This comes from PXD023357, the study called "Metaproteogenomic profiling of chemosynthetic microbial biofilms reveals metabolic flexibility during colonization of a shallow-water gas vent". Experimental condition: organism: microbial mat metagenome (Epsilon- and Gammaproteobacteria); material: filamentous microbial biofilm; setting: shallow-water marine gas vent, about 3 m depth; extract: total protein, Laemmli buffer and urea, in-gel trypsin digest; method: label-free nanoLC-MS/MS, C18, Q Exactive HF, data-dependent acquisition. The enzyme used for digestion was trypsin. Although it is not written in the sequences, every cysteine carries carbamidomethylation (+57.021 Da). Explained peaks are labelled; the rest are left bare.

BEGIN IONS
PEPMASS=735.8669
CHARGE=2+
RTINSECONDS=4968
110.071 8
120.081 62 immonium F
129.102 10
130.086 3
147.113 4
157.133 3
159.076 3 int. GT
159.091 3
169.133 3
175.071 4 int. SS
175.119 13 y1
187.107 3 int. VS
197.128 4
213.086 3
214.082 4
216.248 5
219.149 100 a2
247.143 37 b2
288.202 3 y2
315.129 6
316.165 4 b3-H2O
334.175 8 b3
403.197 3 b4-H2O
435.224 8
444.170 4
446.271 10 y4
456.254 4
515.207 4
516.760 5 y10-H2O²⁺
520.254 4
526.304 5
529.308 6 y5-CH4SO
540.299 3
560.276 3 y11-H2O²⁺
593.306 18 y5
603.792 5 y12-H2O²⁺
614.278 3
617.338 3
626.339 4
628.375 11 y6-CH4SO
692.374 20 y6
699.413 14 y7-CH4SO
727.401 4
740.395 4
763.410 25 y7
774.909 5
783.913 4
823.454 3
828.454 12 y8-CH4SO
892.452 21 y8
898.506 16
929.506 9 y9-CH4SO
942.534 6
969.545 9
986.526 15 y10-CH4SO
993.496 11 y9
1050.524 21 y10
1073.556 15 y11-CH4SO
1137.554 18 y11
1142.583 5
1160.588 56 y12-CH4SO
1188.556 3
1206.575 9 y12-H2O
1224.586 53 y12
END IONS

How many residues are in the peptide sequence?
The peptide has 14 residues.

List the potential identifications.
FVSSGTEAVM(ox)SAIR
Probability correct: 99%